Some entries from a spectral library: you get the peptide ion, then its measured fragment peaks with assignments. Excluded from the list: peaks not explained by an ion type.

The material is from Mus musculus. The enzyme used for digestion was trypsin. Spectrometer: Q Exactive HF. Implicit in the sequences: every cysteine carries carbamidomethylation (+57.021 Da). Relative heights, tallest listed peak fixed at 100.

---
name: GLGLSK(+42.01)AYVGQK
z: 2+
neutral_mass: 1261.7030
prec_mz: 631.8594
moz: [126.0914,129.1022,143.1179,171.1136,228.1356,332.1913,431.2604,594.3274,665.3572,922.5048]
i: [31,33,100,31,51,31,35,26,41,42]
label: ["Imm-K(ac)-17","y1-18","a2","b2","b3","y3","y4","y5","y6","y8"]
Conf.: 99%